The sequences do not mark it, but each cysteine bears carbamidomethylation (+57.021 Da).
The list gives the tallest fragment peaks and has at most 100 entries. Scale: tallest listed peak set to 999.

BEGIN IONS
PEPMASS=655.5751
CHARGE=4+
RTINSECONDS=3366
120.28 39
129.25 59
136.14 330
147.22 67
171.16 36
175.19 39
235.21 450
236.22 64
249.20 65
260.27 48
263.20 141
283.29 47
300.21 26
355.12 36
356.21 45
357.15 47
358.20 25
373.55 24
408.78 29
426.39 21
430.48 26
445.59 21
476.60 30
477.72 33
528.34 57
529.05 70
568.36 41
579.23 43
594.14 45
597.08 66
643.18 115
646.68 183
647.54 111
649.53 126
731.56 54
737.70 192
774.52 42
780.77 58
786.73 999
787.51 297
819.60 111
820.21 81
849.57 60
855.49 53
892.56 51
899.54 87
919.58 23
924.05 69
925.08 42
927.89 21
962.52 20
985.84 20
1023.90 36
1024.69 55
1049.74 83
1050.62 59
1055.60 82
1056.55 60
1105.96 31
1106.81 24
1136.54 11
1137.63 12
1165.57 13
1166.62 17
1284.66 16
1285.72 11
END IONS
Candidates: {"YVFYSIHNCDKHPEVPLMEIK": 0.99}
Calculated mass: 2618.2662 Da
Error: +2.0 ppm
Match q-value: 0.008
Observed mass: 2618.271 Da
Stretches of unproven order: Y1-V2, Y4-I6, N8-K11, P13-E19
Fragment ions:
m/z 120.28: immonium F
m/z 136.14: immonium Y
m/z 147.22: y1+
m/z 235.21: a2+
m/z 260.27: y2+
m/z 263.20: b2+
m/z 528.34: y9++
m/z 597.08: y10++
m/z 737.70: y18+++
m/z 786.73: y19+++
m/z 855.49: y14++
m/z 892.56: b7-H2O+
m/z 924.05: y15++
m/z 1055.60: y9+
m/z 1056.55: y9+ isotope

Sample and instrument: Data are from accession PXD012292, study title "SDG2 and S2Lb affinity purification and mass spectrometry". Sample species: Arabidopsis thaliana. Affinity purification-mass spectrometry was used to identify proteins interacting with the Arabidopsis histone H3K4 methyltransferase SDG2 and the COMPASS-like subunit S2Lb. Immunoprecipitates from myc-SDG2 and S2Lb-GFP expressing seedlings were compared with wild-type seedling controls across biological replicates. The sample: material: seedlings; time: 10 days old. Digestion: trypsin. The measurements were made on Orbitrap Fusion. Fragment tolerance: 0.5 m/z.